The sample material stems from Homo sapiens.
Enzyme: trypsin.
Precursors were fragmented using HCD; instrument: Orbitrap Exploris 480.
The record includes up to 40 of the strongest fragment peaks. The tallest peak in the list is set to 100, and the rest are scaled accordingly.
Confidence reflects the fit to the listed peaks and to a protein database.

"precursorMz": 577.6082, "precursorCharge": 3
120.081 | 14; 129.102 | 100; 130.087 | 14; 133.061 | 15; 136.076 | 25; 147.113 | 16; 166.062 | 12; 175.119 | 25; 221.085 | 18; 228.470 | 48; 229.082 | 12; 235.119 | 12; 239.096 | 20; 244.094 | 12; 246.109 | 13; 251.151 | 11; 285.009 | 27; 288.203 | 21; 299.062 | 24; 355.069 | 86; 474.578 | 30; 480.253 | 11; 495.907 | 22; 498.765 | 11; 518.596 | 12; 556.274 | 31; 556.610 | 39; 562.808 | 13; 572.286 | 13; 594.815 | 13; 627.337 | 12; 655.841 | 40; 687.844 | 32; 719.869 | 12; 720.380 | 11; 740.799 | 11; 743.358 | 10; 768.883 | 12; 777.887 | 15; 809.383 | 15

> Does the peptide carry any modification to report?
Yes, the peptide is modified: acetylation on the N-terminus and oxidation on M10.

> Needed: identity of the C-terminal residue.
R, that is, arginine.

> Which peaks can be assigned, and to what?
y1 +R (175.119), y2 +L (288.203), y5 +M[+15.9949]RE (720.380), y9²⁺ (594.815), y11²⁺ +GE (687.844), y13²⁺ +DQ (809.383), b2 +[+42.0106]-AD (229.082), y9-CH4SO²⁺ (562.808), y11-CH4SO²⁺ (655.841), y12-NH3²⁺ (743.358), precursor-CH4SO³⁺ (556.274), precursor-CH4SO³⁺+i (556.610)

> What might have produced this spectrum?
  [+42.0106]-ADQGEKENPM[+15.9949]RELR (prob. 0.99)

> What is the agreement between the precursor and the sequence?
Computed m/z 577.6091, giving -1.5 ppm error.